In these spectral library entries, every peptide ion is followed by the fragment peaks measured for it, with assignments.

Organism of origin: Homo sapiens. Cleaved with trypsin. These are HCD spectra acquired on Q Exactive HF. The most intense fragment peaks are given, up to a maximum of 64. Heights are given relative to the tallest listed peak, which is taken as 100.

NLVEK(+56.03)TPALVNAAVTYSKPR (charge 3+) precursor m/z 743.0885
155.118 / 9
157.134 / 11
159.092 / 19
169.098 / 14 "PA internal"
175.119 / 11 "y1+"
183.114 / 13 "VT-H2O internal"
200.140 / 100 "a2+"
201.125 / 9 "VT internal"
228.135 / 68 "b2+"
229.117 / 8
231.098 / 15
235.108 / 7
268.167 / 12 "K(+56.03)T-H2O internal"
270.146 / 9 "TPA internal"
272.173 / 19 "y2+"
282.182 / 25 "PAL internal"
286.178 / 11 "K(+56.03)T internal"
296.162 / 17 "EK(+56.03)-H2O internal"
299.209 / 6 "a3+"
303.259 / 6
310.178 / 6 "b3-NH3+"
314.172 / 19 "EK(+56.03) internal"
327.204 / 46 "b3+"
353.257 / 6
379.200 / 6 "YSK internal"
381.252 / 8 "PALV internal"
383.230 / 7 "K(+56.03)TP internal"
397.208 / 20 "EK(+56.03)T-H2O internal"
413.242 / 17 "VEK(+56.03) internal"
415.219 / 18 "EK(+56.03)T internal"
432.259 / 7
487.301 / 13 "y4+"
496.284 / 7
514.288 / 9 "VEK(+56.03)T internal"
566.332 / 6 "PALVNA internal"
637.361 / 6
650.364 / 20 "y5+"
670.796 / 7
705.356 / 9
735.420 / 9
741.416 / 8 "b6+"
751.413 / 52 "y6+"
785.939 / 7 "y15-NH3++"
794.449 / 36 "y15++"
820.369 / 11
828.378 / 8
836.393 / 8
850.482 / 36 "y7+"
854.521 / 7
877.925 / 6
882.474 / 7
886.515 / 11 "y16++"
921.519 / 44 "y8+"
942.033 / 7 "y17-H2O++"
951.028 / 9 "y17++"
992.557 / 27 "y9+"
1000.569 / 8 "y18++"
1106.601 / 75 "y10+"
1205.669 / 47 "y11+"
1318.754 / 17 "y12+"
1389.792 / 7 "y13+"
1486.844 / 65 "y14+"
1587.896 / 9 "y15+"
1588.891 / 10 "y15+ M+1"
Probability correct: 90%

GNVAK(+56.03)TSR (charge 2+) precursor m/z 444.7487
68.704 / 3
68.709 / 2
70.066 / 2
72.082 / 39 "immonium V"
73.048 / 3
75.056 / 1
84.082 / 13
86.097 / 4
88.040 / 2
112.088 / 2 "immonium R-NH3"
115.051 / 2
127.051 / 21
129.103 / 4
140.107 / 24
143.118 / 4 "VA-CO internal"
144.077 / 4 "a2+"
149.045 / 2
155.046 / 20 "b2-NH3+"
157.134 / 3
169.098 / 2
171.113 / 5 "VA internal"
172.072 / 97 "b2+"
175.119 / 12 "y1+"
186.125 / 5 "NV-CO internal"
214.119 / 3 "NV internal"
219.498 / 2
226.119 / 24
243.146 / 6 "a3+"
252.134 / 4
254.115 / 9 "b3-NH3+"
256.166 / 4 "AK(+56.03) internal"
262.152 / 10 "y2+"
271.141 / 21 "b3+"
274.163 / 6 "y4++"
286.177 / 3 "K(+56.03)T internal"
297.156 / 13
300.676 / 2 "y5-H2O++"
309.681 / 6 "y5++"
319.174 / 2
325.151 / 4 "b4-NH3+"
325.187 / 2
341.019 / 3
342.179 / 3 "b4+"
354.711 / 3
355.234 / 2 "VAK(+56.03) internal"
359.028 / 11
359.217 / 6 "y6++"
360.702 / 2
363.199 / 36 "y3+"
389.210 / 4
427.233 / 4
436.741 / 2
512.297 / 3
529.311 / 3 "y4-H2O+"
530.298 / 2 "y4-NH3+"
547.250 / 1
547.322 / 66 "y4+"
600.352 / 2 "y5-H2O+"
601.333 / 2 "y5-NH3+"
618.359 / 100 "y5+"
618.478 / 2
628.345 / 3
717.426 / 22 "y6+"
727.412 / 2
Probability correct: 90%